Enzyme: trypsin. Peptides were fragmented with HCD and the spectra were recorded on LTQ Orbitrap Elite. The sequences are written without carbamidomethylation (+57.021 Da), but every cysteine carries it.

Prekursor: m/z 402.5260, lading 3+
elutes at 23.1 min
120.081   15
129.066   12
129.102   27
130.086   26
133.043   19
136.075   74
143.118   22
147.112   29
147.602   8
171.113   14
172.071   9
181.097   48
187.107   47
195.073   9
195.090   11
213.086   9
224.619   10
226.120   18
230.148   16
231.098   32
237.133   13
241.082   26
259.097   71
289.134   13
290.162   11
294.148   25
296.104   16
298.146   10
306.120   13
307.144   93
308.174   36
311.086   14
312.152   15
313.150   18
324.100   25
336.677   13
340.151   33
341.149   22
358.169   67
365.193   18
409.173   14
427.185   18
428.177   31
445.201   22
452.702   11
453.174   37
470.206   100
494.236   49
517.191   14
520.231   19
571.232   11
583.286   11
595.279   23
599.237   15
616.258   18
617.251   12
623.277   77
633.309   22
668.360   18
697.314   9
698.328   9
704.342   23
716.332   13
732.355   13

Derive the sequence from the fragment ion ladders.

Precursor m/z = 402.5260, charge = 3+, neutral mass = 1204.556 Da.

Beginning at water plus a proton (19.018), read the y ions from the C-terminus:
y1 147.112: +128.094 = K
y2 307.144: +160.032 = C(+57.02)
y3 470.206: +163.062 = Y
y4 583.286: +113.080 = L/I
Taking the last y ion from MH+ leaves 622.28 = a gap of unknown composition

The b ladder begins at 1.007 (a proton) and is read from the N-terminus:
b2 171.113: +170.106 = a gap consistent with A + V, or G + L/I
b3 308.174: +137.061 = H
b4 365.193: +57.019 = G
b5 494.236: +129.043 = E
b6 623.277: +129.041 = E

What the steps support is <gap 170.106>HGEELYCK; they leave the rest open. Each L may be isoleucine.

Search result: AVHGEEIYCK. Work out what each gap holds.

AV weighs 170.106, for the gap of 170.106.
Calculated mass 1204.555 Da; observed 1204.556 Da.

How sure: 99%
Peak identities: 470.21 -> y3, 307.14 -> y2, 623.28 -> b6, 136.08 -> imm. Y, 494.24 -> b5, 453.17 -> y3-NH3, 308.17 -> b3, 147.11 -> y1, 129.10 -> y1-H2O, 130.09 -> y1-NH3, 595.28 -> a6, 143.12 -> a2, 133.04 -> imm. C(cam), 365.19 -> b4, 171.11 -> b2, 289.13 -> y2-H2O, 290.16 -> b3-H2O, 583.29 -> y4